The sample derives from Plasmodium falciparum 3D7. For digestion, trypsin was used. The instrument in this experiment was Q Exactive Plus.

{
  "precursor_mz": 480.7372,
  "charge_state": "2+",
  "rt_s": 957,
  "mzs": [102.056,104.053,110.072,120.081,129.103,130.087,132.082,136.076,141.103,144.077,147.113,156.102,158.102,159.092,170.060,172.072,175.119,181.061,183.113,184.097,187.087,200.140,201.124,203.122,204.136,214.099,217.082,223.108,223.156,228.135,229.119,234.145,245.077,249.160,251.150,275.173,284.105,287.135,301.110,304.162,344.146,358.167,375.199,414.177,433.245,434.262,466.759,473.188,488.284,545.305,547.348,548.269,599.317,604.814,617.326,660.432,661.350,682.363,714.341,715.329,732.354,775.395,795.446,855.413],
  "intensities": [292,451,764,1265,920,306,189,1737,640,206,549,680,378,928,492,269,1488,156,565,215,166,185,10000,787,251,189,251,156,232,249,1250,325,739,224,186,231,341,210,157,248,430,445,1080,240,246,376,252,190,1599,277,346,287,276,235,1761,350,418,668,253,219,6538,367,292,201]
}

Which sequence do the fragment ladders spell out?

In neutral form, the 2+ precursor at m/z 480.7372 has a mass of 959.460 Da.

y-ion series, C-terminus onward, starting at 19.018 (water plus a proton):
y1 175.119: +156.101 = R
y2 304.162: +129.043 = E
y3 375.199: +71.037 = A
y4 488.284: +113.085 = L/I
y5 617.326: +129.042 = E
y6 732.354: +115.028 = D
MH+ - last y ion: 228.11 = maybe D + L/I, or E + V, or M + P; order not shown

From the N-terminus, the b series, with one proton (1.007) as its origin:
b2 229.119: +228.112 = maybe D + L/I, or E + V, or M + P; order not shown
b3 344.146: +115.027 = D
b4 473.188: +129.042 = E

Reading, N- to C-terminus: (228.112 Da)DELAER (unresolved stretches are given as masses). Each L may be isoleucine.

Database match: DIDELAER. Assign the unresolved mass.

228.112: DI, 228.111 by calculation
Total: 959.456 Da calculated, 959.460 Da from the precursor.

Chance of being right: 0.99
Peak labels: 201.12 -> a2 | 732.35 -> y6 | 617.33 -> y5 | 488.28 -> y4 | 175.12 -> y1 | 229.12 -> b2 | 375.20 -> y3 | 245.08 -> internal DE | 344.15 -> b3 | 102.06 -> Imm-E | 599.32 -> y5-18 | 714.34 -> y6-18 | 217.08 -> internal DE-28 | 304.16 -> y2 | 715.33 -> y6-17 | 287.14 -> y2-17 | 473.19 -> b4